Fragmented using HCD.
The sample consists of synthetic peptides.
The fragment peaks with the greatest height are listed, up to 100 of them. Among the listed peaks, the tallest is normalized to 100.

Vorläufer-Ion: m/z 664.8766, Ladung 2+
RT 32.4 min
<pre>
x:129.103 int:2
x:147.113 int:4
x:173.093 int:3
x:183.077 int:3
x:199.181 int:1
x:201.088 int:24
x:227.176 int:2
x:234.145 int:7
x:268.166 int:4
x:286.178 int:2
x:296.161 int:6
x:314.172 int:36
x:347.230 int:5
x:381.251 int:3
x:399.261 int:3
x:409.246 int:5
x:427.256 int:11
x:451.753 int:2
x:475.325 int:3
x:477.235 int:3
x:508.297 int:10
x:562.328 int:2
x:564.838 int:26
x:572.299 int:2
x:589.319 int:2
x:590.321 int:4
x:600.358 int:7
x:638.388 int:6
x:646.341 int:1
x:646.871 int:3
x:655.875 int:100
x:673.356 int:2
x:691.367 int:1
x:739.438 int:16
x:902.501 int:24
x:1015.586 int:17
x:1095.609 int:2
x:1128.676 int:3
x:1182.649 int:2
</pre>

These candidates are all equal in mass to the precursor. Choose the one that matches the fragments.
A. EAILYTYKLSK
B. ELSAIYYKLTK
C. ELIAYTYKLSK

Option A. Matched b and y ions per candidate: 20 for A, 3 for B and 14 for C.

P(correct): 99%
Peak identities: {"precursor-H2O++": 655.875, "b3": 314.172, "y9++": 564.838, "b2": 201.088, "y7": 902.501, "y8": 1015.586, "y6": 739.438, "b4": 427.256, "y8++": 508.297, "y2": 234.145, "y10++": 600.358, "b3-H2O": 296.161, "y5": 638.388, "b4-H2O": 409.246, "y3": 347.230, "y1": 147.113, "b5": 590.321, "a4": 399.261, "y4": 475.325, "a2": 173.093, "b2-H2O": 183.077, "y9": 1128.676, "y7++": 451.753, "a3": 286.178, "y1-H2O": 129.103, "a5": 562.328, "b10": 1182.649, "b9": 1095.609, "b6-H2O": 673.356, "internal IL": 227.176, "b6": 691.367, "internal IL-CO": 199.181}